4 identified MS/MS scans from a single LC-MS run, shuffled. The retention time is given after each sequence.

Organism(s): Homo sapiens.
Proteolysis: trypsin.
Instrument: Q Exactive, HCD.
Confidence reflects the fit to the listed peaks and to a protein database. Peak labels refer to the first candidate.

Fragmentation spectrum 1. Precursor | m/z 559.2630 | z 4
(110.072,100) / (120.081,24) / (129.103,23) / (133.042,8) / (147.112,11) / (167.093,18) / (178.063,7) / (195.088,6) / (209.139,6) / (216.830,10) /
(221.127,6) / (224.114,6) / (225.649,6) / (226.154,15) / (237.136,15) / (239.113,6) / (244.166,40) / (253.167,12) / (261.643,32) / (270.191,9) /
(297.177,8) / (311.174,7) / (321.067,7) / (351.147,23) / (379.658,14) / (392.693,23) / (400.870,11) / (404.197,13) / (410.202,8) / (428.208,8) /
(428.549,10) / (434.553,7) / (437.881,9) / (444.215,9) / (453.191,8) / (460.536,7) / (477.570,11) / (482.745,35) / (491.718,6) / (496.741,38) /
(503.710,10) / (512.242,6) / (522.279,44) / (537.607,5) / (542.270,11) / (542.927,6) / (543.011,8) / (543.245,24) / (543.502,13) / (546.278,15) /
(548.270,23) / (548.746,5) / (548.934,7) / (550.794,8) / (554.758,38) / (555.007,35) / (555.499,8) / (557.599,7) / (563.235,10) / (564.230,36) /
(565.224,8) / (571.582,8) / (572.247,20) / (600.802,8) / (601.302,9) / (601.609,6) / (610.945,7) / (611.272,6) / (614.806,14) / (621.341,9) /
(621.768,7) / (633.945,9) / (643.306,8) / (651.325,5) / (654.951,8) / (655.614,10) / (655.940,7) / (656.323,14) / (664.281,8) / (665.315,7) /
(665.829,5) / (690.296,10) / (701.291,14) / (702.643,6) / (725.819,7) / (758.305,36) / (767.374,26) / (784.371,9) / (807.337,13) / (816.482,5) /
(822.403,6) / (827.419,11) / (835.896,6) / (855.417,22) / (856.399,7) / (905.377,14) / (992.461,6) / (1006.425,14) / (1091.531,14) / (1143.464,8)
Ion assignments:
147.112,y1 +K
244.166,y2 +P
404.197,y3 +C(cam)
564.230,y4 +C(cam)
701.291,y5 +H
351.147,y5^2+
758.305,y6 +G
379.658,y6^2+
905.377,y7 +F
453.191,y7^2+
1006.425,y8 +T
503.710,y8^2+
1143.464,y9 +H
572.247,y9^2+
621.768,y10^2+ +V
690.296,y11^2+ +H
460.536,y11^3+
725.819,y12^2+ +A
807.337,y13^2+ +M(diox)
571.582,y14^3+ +V
655.614,y16^3+ +HD
270.191,b2 +LR
522.279,b4 +HD
261.643,b4^2+
621.341,b5 +V
311.174,b5^2+
784.371,b6 +M(diox)
392.693,b6^2+
855.417,b7 +A
428.208,b7^2+
992.461,b8 +H
496.741,b8^2+
1091.531,b9 +V
546.278,b9^2+
614.806,b10^2+ +H
410.202,b10^3+
665.315,b11^2+ +T
767.374,b13^2+ +FG
835.896,b14^2+ +H
557.599,b14^3+
610.945,b15^3+ +C(cam)
664.281,b16^3+ +C(cam)
129.103,y1-H2O
226.154,y2-H2O
563.235,y9-H2O^2+
253.167,b2-NH3
656.323,b11-H2O^2+
827.419,a7
554.758,precursor-H2O^4+
555.007,precursor-NH3^4+
167.093,int(GH-CO)
195.088,int(GH)
209.139,int(HV-CO)
237.136,int(HV)
239.113,int(HT)
321.067,int(C(cam)C(cam))
110.072,imm. H
120.081,imm. F
133.042,imm. C(cam)
ID: LRHDVM(diox)AHVHTFGHC(cam)C(cam)PK
Estimated confidence: 90%
Retention time: 16.7 min

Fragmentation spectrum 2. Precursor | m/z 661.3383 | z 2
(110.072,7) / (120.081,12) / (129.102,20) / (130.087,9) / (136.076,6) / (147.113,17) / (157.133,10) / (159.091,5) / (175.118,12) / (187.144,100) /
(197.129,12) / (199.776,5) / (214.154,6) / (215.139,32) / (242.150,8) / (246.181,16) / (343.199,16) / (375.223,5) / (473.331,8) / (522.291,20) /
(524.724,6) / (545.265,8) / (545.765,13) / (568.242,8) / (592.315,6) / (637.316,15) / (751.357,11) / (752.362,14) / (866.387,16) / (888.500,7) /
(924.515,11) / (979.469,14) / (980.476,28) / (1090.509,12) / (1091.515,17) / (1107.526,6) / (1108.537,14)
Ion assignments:
147.113,y1 +K
246.181,y2 +V
375.223,y3 +E
522.291,y4 +F
637.316,y5 +N(deam)
751.357,y6 +N
866.387,y7 +D
979.469,y8 +L
1107.526,y9 +Q
215.139,b2 +TL
343.199,b3 +Q
129.102,y1-H2O
130.087,y1-NH3
1090.509,y9-NH3
545.265,y9-H2O^2+
545.765,y9-NH3^2+
197.129,b2-H2O
187.144,a2
214.154,int(LQ-CO)
242.150,int(LQ)
120.081,imm. F
ID: TLQLDNN(deam)FEVK
Estimated confidence: 90%
Other possibilities: TLQLDN(deam)NFEVK - 5%
These differ only in where the modification sits.
Retention time: 48.7 min

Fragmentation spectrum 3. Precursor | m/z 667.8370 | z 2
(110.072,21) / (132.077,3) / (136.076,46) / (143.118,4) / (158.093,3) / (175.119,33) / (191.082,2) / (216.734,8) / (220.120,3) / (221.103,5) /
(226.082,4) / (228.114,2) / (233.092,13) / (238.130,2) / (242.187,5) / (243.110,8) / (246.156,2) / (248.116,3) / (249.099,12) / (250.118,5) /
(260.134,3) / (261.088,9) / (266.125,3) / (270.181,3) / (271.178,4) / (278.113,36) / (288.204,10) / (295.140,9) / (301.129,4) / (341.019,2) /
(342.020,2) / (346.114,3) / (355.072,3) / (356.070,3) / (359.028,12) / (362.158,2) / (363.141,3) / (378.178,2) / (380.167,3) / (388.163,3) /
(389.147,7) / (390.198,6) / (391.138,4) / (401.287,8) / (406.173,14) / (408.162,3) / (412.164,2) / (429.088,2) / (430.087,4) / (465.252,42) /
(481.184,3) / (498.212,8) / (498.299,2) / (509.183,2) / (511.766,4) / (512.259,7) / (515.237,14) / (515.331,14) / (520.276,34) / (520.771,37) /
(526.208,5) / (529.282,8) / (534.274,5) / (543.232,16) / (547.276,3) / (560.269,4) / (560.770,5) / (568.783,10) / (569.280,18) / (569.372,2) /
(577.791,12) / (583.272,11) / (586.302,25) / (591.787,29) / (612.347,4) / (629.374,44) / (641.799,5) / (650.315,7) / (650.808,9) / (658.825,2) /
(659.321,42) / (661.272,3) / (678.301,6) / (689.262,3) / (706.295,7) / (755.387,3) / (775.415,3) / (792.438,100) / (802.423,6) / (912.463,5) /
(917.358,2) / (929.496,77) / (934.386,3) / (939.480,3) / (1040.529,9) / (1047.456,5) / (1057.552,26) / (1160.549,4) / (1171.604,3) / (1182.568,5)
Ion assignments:
175.119,y1 +R
288.204,y2 +L
401.287,y3 +L
515.331,y4 +N
629.374,y5 +N
792.438,y6 +Y
929.496,y7 +H
465.252,y7^2+
1057.552,y8 +Q
529.282,y8^2+
1171.604,y9 +N
586.302,y9^2+
278.113,b2 +YN
406.173,b3 +Q
543.232,b4 +H
706.295,b5 +Y
934.386,b7 +NN
1160.549,b9 +LL
158.093,y1-NH3
271.178,y2-NH3
498.299,y4-NH3
612.347,y5-NH3
775.415,y6-NH3
912.463,y7-NH3
1040.529,y8-NH3
520.771,y8-NH3^2+
577.791,y9-NH3^2+
261.088,b2-NH3
388.163,b3-H2O
389.147,b3-NH3
526.208,b4-NH3
689.262,b5-NH3
917.358,b7-NH3
250.118,a2
378.178,a3
515.237,a4
678.301,a5
658.825,precursor-H2O^2+
659.321,precursor-NH3^2+
238.130,int(QH-CO)
243.110,int(NQ)
266.125,int(QH)
301.129,int(HY)
380.167,int(NQH)
110.072,imm. H
136.076,imm. Y
ID: YNQHYNNLLR
Estimated confidence: 99%
Retention time: 28.9 min

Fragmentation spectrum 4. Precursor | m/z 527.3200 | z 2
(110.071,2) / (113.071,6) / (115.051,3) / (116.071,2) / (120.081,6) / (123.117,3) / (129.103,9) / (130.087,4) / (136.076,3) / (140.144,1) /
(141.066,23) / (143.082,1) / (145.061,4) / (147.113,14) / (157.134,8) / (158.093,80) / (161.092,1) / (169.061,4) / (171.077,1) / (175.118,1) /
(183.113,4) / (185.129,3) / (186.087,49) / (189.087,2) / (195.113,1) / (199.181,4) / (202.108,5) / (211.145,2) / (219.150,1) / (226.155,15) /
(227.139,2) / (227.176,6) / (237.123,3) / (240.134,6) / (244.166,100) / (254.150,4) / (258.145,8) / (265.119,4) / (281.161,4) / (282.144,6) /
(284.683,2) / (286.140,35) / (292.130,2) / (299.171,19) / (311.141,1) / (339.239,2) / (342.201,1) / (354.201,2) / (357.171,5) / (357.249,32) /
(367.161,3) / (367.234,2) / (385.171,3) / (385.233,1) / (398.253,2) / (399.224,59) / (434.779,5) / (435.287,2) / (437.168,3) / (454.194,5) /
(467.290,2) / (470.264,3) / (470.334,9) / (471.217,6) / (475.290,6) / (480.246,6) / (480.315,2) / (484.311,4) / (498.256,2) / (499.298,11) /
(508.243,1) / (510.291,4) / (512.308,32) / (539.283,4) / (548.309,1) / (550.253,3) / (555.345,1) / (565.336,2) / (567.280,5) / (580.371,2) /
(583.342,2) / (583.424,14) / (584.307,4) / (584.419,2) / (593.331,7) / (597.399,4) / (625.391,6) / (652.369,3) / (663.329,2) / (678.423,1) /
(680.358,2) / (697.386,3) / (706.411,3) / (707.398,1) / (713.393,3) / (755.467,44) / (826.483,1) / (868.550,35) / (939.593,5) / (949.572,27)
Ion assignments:
147.113,y1 +K
244.166,y2 +P
357.249,y3 +L
470.334,y4 +L
583.424,y5 +L
755.467,y6 +D(cam)
868.550,y7 +L
434.779,y7^2+
939.593,y8 +A
186.087,b2 +NA
299.171,b3 +L
471.217,b4 +D(cam)
584.307,b5 +L
697.386,b6 +L
129.103,y1-H2O
130.087,y1-NH3
226.155,y2-H2O
227.139,y2-NH3
339.239,y3-H2O
169.061,b2-NH3
281.161,b3-H2O
282.144,b3-NH3
454.194,b4-NH3
567.280,b5-NH3
680.358,b6-NH3
158.093,a2
157.134,int(AL-CO)
185.129,int(AL)
199.181,int(LL-CO)
211.145,int(LP)
227.176,int(LL)
258.145,int(LD(cam)-CO)
286.140,int(LD(cam))
399.224,int(LD(cam)L)
470.264,int(ALD(cam)L)
512.308,int(LD(cam)LL)
ID: NALD(cam)LLLPK
Estimated confidence: 90%
Retention time: 56.8 min